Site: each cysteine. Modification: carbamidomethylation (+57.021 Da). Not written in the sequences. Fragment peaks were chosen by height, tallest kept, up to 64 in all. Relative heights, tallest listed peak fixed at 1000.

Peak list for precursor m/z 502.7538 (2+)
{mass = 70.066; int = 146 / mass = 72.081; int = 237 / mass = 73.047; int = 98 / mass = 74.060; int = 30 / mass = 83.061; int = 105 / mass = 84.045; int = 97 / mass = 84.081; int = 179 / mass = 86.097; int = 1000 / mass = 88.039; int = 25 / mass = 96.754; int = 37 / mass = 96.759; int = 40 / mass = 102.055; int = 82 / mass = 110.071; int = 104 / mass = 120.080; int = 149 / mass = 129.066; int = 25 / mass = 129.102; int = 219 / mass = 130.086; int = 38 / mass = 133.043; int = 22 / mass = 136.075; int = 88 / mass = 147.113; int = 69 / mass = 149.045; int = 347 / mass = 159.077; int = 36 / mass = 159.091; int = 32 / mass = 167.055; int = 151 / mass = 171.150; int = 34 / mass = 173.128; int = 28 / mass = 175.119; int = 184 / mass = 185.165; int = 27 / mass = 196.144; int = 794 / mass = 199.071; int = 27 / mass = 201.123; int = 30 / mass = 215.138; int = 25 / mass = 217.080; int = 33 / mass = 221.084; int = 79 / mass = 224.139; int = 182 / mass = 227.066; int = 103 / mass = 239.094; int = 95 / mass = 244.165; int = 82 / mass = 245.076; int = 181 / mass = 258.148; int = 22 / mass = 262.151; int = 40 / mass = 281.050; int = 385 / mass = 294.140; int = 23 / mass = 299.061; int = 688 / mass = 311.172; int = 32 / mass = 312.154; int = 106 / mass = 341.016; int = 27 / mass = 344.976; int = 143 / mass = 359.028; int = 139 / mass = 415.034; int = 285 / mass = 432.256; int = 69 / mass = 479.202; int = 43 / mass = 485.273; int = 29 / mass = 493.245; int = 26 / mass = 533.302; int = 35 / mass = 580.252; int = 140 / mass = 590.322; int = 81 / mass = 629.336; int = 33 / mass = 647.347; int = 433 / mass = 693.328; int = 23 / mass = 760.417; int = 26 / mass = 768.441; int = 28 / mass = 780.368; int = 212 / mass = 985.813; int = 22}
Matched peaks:
y1: 175.119
y2: 262.151
y4: 432.256
y5: 533.302
y6: 590.322
y7: 647.347
y8: 760.417
b2: 245.076
y5-18^2: 258.148
y7-18: 629.336
b2-18: 227.066
a1: 102.055
a2: 217.080
immonium T: 74.060
immonium E-18: 84.045
immonium L/I: 86.097
immonium D: 88.039
Potential peptides:
1) EDIGGTGLSR (confidence 99%)
Calculated monoisotopic mass: 1003.4934 Da
Mass error: -0.4 ppm
Explained intensity: 30%
Backbone bonds with an ion: 7 of 9
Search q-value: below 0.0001
Residues whose order the peaks leave open: E1-D2, G7-L8

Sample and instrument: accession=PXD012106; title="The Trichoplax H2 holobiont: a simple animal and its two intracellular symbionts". In terms of species, the sample is from Trichoplax sp. H2. Sample details: material: whole animals. Protease: trypsin. The fragmentation method was HCD, and the measurements were made on Q Exactive.